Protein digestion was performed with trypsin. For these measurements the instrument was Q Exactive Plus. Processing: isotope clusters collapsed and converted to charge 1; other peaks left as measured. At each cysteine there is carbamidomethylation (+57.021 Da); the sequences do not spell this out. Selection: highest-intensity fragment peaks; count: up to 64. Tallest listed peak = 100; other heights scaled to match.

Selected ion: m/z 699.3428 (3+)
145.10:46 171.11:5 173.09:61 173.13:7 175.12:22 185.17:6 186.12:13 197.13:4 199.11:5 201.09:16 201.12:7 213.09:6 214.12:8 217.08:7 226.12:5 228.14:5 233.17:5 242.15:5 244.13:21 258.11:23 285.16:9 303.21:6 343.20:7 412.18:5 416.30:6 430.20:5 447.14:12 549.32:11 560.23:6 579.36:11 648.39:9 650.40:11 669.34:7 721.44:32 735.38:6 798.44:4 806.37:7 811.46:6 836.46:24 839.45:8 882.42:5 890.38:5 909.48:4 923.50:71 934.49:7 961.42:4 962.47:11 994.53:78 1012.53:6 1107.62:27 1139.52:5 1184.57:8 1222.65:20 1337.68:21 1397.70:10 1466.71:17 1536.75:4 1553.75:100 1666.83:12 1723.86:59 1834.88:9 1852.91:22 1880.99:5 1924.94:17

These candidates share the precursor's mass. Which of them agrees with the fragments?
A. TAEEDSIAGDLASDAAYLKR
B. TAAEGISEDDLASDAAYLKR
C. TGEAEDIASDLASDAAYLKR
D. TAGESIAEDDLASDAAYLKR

Choice B, TAAEGISEDDLASDAAYLKR. b and y ions with a match: 13 for A, 22 for B, 11 for C and 16 for D.

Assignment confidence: 0.99
Peak annotations: 145.10 = a2, 171.11 = GI internal, 173.09 = b2, 173.13 = IS-CO internal, 175.12 = y1, 201.09 = AE internal, 201.12 = IS internal, 217.08 = SE internal, 226.12 = b3-H2O, 244.13 = b3, 258.11 = AEG internal, 303.21 = y2, 412.18 = b5-H2O, 416.30 = y3, 430.20 = b5, 447.14 = SEDD internal, 579.36 = y4, 650.40 = y5, 669.34 = y12²⁺, 721.44 = y6, 836.46 = y7, 923.50 = y8, 962.47 = y18²⁺, 994.53 = y9, 1107.62 = y10, 1222.65 = y11, 1337.68 = y12, 1466.71 = y13, 1553.75 = y14, 1666.83 = y15, 1723.86 = y16, 1834.88 = y17-H2O, 1852.91 = y17